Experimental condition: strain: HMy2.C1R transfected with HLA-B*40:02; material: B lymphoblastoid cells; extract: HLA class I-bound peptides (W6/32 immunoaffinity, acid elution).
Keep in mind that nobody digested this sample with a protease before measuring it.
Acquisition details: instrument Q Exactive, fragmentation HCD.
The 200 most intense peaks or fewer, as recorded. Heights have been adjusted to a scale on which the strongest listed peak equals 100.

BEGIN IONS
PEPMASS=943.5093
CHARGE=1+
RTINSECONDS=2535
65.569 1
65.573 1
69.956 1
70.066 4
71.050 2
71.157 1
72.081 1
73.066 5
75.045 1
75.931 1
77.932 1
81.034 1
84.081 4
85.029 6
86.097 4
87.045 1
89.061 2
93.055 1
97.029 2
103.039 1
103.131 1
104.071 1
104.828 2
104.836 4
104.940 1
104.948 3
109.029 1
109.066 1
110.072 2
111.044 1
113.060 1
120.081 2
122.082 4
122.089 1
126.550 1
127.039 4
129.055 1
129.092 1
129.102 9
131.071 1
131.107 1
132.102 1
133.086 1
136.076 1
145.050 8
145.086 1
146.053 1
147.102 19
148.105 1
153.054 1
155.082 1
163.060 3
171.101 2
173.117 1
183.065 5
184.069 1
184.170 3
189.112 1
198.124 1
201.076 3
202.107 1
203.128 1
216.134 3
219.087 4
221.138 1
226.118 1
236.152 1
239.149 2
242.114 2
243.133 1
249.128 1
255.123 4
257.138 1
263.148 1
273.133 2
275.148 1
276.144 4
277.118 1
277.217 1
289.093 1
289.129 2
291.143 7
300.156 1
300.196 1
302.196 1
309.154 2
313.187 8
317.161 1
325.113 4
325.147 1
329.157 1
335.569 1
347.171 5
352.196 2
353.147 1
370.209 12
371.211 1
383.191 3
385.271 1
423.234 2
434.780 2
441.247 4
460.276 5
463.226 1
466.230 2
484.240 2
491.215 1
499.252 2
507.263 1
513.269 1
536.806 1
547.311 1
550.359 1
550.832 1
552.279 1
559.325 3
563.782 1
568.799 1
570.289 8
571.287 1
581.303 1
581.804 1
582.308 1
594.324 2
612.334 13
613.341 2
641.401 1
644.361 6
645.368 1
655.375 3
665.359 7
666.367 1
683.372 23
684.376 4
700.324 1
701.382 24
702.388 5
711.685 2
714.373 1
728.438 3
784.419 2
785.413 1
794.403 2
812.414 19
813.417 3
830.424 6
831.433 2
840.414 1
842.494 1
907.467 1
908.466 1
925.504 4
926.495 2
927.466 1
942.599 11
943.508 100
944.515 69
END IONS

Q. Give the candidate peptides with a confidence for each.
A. IEGPSKAEI
Confidence in the match: 99%

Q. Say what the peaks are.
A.
  70.066 immonium P
  84.081 immonium K-NH3
  86.097 immonium L/I
  132.102 y1
  242.114 internal GPS
  243.133 b2
  300.156 b3
  313.187 internal PSK
  370.209 internal GPSK
  371.211 internal GPSK iso1
  460.276 y4
  466.230 b5-H2O
  484.240 b5
  513.269 internal PSKAE
  547.311 y5
  594.324 b6-H2O
  612.334 b6
  613.341 b6 iso1
  644.361 y6
  645.368 y6 iso1
  655.375 a7
  665.359 b7-H2O
  666.367 b7-H2O iso1
  683.372 b7
  684.376 b7 iso1
  701.382 y7
  702.388 y7 iso1
  784.419 a8
  794.403 b8-H2O
  812.414 b8
  813.417 b8 iso1
  830.424 y8
  831.433 y8 iso1
  925.504 prec-H2O
  943.508 prec
  944.515 prec iso1